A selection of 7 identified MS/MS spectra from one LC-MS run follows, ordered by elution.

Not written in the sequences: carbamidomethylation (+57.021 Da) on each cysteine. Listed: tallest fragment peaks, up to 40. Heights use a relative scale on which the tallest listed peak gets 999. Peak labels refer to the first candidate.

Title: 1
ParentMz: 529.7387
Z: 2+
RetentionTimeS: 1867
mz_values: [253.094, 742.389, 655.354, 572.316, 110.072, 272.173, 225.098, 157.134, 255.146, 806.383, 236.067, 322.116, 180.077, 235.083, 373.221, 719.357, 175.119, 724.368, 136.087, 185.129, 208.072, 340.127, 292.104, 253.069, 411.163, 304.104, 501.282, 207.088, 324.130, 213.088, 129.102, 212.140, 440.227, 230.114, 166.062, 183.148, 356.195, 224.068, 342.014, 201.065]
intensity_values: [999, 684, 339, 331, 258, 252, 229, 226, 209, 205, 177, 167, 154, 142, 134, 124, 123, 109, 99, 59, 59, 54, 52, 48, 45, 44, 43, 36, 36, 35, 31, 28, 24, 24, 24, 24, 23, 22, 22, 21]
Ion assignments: 253.094: b2, 742.389: y7-CH4SO, 655.354: y6-CH4SO, 572.316: y5, 110.072: imm. H, 272.173: y2, 225.098: a2, 255.146: y2-NH3, 806.383: y7, 322.116: b3-H2O, 235.083: b2-H2O, 373.221: y3, 719.357: y6, 175.119: y1, 340.127: b3, 501.282: y4, 230.114: internal QT, 356.195: y3-NH3
Leading candidate: DHSM[Oxidation]AQTPR (secure, 99%)
Taxon: Homo sapiens

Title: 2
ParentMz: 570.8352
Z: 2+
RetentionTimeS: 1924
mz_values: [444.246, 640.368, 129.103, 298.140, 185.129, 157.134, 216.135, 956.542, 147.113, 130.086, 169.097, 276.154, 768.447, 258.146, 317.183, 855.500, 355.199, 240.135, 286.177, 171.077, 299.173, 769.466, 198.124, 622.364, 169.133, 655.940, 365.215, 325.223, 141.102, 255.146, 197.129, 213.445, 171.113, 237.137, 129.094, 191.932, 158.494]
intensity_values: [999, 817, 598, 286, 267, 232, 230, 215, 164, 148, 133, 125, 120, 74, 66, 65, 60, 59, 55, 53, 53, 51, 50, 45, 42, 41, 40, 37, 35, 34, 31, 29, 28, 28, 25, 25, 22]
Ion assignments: 444.246: y4, 640.368: y6, 129.103: y1-H2O, 298.140: internal PAE, 185.129: b2, 157.134: a2, 216.135: internal SK, 956.542: y9, 147.113: y1, 130.086: y1-NH3, 169.097: internal PA, 276.154: y2, 258.146: y2-H2O, 317.183: internal TSK, 855.500: y8, 355.199: b4-H2O, 286.177: b3, 299.173: internal TSK-H2O, 198.124: internal SK-H2O, 169.133: internal PV-CO, 325.223: internal KPV, 141.102: internal PA-CO, 197.129: internal PV
Leading candidate: LATSKPVPAEK (secure, 99%)
Taxon: Homo sapiens

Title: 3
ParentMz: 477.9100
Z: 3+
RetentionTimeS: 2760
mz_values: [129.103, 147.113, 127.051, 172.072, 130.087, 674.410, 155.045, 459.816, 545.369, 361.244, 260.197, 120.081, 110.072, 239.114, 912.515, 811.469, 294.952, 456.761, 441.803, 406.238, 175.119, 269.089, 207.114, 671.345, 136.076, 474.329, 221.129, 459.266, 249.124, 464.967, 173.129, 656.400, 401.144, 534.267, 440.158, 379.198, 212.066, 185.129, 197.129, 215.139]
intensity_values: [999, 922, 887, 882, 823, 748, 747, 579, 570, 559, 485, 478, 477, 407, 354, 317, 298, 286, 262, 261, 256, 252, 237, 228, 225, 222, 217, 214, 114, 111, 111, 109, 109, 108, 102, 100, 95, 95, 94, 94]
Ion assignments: 129.103: y1-H2O, 147.113: y1, 172.072: b2, 130.087: y1-NH3, 674.410: y6, 155.045: b2-NH3, 545.369: y5, 361.244: y3, 260.197: y2, 120.081: imm. F, 110.072: imm. H, 239.114: internal TH, 912.515: y8, 811.469: y7, 456.761: y8++, 406.238: y7++, 269.089: b3-NH3, 474.329: y4, 221.129: internal FT-CO, 249.124: internal FT, 656.400: y6-H2O, 185.129: internal AL, 197.129: internal LT-H2O, 215.139: internal LT
Leading candidate: GNNSFTHEALTLK (probable, 90%)
Taxon: Homo sapiens

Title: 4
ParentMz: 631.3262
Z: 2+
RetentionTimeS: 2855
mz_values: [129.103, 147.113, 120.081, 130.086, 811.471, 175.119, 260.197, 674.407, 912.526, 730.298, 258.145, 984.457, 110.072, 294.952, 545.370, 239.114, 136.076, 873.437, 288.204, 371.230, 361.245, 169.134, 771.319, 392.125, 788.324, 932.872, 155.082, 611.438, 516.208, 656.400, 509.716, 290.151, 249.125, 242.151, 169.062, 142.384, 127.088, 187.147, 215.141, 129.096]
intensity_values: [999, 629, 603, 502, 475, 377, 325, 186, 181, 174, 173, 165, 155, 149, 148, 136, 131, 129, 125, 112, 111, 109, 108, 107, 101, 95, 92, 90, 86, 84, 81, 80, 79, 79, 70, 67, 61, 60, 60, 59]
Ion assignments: 129.103: y1-H2O, 147.113: y1, 120.081: imm. F, 130.086: y1-NH3, 811.471: y7, 260.197: y2, 674.407: y6, 912.526: y8, 984.457: b9-H2O, 110.072: imm. H, 545.370: y5, 239.114: internal TH, 361.245: y3, 788.324: b7, 656.400: y6-H2O, 249.125: internal FT, 215.141: internal LT
Leading candidate: N[Deamidated]SFTHEALTLK (secure, 99%)
Taxon: Homo sapiens

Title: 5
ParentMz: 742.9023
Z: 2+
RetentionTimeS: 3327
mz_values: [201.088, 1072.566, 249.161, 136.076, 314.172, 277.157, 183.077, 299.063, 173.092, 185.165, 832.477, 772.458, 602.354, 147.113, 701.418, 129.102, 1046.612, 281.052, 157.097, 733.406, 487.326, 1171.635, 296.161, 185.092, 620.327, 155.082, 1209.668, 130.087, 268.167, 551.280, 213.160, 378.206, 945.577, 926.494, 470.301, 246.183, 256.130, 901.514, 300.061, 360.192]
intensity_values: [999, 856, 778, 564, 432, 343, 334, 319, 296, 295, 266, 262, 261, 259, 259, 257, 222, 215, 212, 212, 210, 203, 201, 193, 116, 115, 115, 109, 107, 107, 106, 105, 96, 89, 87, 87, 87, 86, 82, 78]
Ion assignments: 201.088: b2, 1072.566: y10, 314.172: b3, 183.077: b2-H2O, 173.092: a2, 185.165: internal LV-CO, 772.458: y7, 602.354: y5, 147.113: y1, 701.418: y6, 129.102: y1-H2O, 157.097: internal VG, 487.326: y4, 1171.635: y11, 296.161: b3-H2O, 130.087: y1-NH3, 213.160: internal LV, 470.301: y4-NH3, 246.183: y2
Leading candidate: EALVGNEAVDQLVK (secure, 99%)
Taxon: Homo sapiens

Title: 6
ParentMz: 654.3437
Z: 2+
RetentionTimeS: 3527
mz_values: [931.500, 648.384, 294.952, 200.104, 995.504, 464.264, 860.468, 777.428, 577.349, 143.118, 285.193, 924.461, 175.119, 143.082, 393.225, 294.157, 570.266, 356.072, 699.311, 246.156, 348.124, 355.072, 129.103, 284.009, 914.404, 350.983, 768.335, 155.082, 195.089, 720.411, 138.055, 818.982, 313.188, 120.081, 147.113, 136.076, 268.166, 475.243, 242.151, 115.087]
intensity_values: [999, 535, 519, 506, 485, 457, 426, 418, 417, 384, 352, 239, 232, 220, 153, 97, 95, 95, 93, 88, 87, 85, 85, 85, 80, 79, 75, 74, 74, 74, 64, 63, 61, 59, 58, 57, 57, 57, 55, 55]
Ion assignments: 931.500: y9-CH4SO, 648.384: y6, 200.104: b3, 995.504: y9, 464.264: y4, 860.468: y8-CH4SO, 777.428: y7, 577.349: y5, 285.193: a4, 924.461: y8, 175.119: y1, 143.082: b2, 393.225: y3, 246.156: y2, 348.124: internal AM[Oxidation]E, 313.188: b4, 120.081: imm. F, 242.151: internal AGI, 115.087: a2
Leading candidate: AAGIAM[Oxidation]EAIAFAR (secure, 99%)
Taxon: Homo sapiens

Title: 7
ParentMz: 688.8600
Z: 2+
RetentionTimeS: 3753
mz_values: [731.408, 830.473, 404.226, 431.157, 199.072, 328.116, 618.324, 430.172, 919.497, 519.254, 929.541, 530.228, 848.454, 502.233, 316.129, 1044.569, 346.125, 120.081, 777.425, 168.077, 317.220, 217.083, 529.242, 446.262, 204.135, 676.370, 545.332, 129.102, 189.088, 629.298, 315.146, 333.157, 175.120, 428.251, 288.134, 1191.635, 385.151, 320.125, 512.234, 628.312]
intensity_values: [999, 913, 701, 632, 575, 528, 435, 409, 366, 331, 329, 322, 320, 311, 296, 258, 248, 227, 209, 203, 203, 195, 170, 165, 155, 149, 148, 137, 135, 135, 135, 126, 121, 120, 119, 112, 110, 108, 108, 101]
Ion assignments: 731.408: y7, 830.473: y8, 404.226: y4, 431.157: b4-NH3, 199.072: internal DT-H2O, 618.324: y6, 430.172: b4-H2O, 519.254: y5, 929.541: y9, 530.228: b5-NH3, 502.233: y5-NH3, 316.129: b3-NH3, 1044.569: y10, 120.081: imm. F, 168.077: b2-H2O, 217.083: internal DT, 529.242: b5-H2O, 189.088: internal DT-CO, 629.298: b6-NH3, 315.146: b3-H2O, 333.157: b3, 175.120: y1, 1191.635: y11, 320.125: internal GFD, 628.312: b6-H2O
Leading candidate: QGFDVVLVDTAGR (secure, 99%)
Taxon: Homo sapiens

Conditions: The origin of the sample is Homo sapiens. These are HCD spectra.